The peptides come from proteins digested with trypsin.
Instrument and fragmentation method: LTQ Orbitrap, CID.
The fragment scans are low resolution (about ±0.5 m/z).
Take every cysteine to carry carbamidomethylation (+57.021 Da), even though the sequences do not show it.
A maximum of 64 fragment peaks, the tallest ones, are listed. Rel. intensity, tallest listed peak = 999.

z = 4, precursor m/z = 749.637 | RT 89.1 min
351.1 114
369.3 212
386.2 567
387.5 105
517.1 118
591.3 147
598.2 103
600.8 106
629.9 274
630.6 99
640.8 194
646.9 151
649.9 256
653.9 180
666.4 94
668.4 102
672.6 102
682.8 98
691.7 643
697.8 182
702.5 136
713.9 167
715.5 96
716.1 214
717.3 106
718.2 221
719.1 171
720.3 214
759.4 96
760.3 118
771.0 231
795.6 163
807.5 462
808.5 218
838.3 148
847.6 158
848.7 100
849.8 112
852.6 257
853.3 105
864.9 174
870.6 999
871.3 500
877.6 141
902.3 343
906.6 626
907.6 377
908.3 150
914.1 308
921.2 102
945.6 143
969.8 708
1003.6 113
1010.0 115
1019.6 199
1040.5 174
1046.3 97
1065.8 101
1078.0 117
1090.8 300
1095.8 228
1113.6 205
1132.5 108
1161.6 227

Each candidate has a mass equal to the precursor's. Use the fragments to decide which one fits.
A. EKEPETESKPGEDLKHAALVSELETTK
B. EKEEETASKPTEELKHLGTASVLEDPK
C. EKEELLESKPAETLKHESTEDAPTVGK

EKEPETESKPGEDLKHAALVSELETTK, labeled A.

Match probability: 99%
Labelled peaks:
870.6	y24+++
969.8	y18++
906.6	y8
807.5	y7
907.6	y8 13C
1090.8	y10
1161.6	y11
808.5	y7 13C
720.3	y6
369.3	b3-H2O
1019.6	y9
1040.5	b9-H2O
713.9	y13++
591.3	y5
849.8	b15++
921.2	y17++